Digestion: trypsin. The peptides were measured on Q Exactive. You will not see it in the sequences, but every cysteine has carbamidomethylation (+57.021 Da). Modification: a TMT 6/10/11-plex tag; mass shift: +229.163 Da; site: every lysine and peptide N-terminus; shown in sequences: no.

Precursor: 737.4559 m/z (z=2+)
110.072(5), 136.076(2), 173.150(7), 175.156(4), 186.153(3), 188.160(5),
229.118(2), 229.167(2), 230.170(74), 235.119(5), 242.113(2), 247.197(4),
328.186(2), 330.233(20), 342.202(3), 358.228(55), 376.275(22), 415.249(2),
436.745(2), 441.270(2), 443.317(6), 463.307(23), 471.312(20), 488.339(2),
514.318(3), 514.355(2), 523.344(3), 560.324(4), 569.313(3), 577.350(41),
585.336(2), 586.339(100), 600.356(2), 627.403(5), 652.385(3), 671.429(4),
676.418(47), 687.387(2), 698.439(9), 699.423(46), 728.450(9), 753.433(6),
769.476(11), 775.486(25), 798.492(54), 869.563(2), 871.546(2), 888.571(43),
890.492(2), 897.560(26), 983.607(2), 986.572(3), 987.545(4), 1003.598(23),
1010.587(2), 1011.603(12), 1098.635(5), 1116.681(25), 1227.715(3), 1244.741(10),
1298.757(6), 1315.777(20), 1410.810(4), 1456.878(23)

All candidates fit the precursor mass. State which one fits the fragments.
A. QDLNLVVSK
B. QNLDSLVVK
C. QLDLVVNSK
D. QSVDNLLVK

QLDLVVNSK, labeled C.

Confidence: 0.99
Peak identities:
b3	586.34
intact tag	230.17
b1	358.23
b5	798.49
y4	676.42
b4	699.42
y6	888.57
y3	577.35
b6	897.56
y5	775.49
y8	1116.68
y2	463.31
y7	1003.60
y1	376.28
a1	330.23
b2	471.31
b7	1011.60
prec-18(2+)	728.45
a2	443.32
b8	1098.64
a4	671.43
y3-17	560.32
y7-17	986.57
internal LDL	342.20
b3-17	569.31
internal LDLV	441.27
a6	869.56
y6-17	871.55
internal LD	229.12
a7	983.61
internal DLV	328.19